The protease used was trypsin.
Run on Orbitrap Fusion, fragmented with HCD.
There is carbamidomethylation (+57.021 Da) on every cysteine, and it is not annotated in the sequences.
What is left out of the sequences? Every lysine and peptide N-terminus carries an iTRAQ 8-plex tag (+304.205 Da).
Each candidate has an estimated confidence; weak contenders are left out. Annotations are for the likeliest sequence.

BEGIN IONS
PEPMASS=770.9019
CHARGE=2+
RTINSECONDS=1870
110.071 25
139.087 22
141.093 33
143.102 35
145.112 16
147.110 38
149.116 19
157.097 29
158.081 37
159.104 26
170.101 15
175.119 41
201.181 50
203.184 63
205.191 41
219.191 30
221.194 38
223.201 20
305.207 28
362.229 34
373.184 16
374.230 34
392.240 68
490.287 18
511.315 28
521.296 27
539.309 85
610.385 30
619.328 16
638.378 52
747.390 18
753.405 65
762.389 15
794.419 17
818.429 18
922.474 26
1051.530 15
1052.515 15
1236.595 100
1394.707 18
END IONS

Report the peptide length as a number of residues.
11 residues.

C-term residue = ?
Arginine (R).

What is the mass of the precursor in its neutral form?
1539.789 Da, from (m/z − 1.00728) × 2.

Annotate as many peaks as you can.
{"y1": 175.119, "y7": 794.419, "y8": 922.474, "y9": 1051.530, "b1": 362.229, "b2": 490.287, "b3": 619.328, "b4": 747.390, "b5": 818.429, "b7": 1052.515, "y3-NH3": 373.184, "parent-NH3 2+": 762.389}

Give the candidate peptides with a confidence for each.
GQEQAFSVNTR, probability 99%

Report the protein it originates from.
Filamin C (FLNC, A0A8D0QL10), residues 1003 to 1013 (shared; other genes: 10).

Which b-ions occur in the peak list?
b1, b2, b3, b4, b5 and b7.